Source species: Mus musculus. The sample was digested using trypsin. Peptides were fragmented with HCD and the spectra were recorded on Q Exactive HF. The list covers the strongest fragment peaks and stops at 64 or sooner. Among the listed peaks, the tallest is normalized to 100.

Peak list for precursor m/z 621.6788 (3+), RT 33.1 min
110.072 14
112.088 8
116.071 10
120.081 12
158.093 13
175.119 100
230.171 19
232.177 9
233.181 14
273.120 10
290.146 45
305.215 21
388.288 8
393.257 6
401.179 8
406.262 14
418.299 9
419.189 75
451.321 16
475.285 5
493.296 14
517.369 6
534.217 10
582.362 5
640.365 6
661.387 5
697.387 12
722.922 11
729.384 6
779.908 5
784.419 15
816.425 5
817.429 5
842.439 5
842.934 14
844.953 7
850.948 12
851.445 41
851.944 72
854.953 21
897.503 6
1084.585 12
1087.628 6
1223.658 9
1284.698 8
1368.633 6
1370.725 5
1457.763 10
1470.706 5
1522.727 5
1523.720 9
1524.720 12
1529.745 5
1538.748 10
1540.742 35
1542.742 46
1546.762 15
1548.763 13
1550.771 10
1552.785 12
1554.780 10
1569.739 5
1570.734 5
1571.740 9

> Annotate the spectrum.
112.088 immonium R-NH3, 120.081 immonium F, 158.093 y1-NH3, 175.119 y1, 273.120 y2-NH3, 290.146 y2, 305.215 intact tag, 401.179 y3-H2O, 406.262 b1, 419.189 y3, 475.285 b2-H2O, 493.296 b2, 534.217 y4, 640.365 b3, 697.387 b4, 722.922 b8++, 729.384 y10++, 784.419 b5, 844.953 b10++, 897.503 b6, 1223.658 y8, 1370.725 y9, 1457.763 y10

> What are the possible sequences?
[TMTpro]-TSFGSLK[TMTpro]DEDR (firm, 99%)

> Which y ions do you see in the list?
y1, y2, y3, y4, y8, y9 and y10.

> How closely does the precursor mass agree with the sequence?
The error is +6.2 ppm, given a calculated m/z of 621.6750.

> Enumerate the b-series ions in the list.
b1, b2, b3, b4, b5, b6, b8 and b10.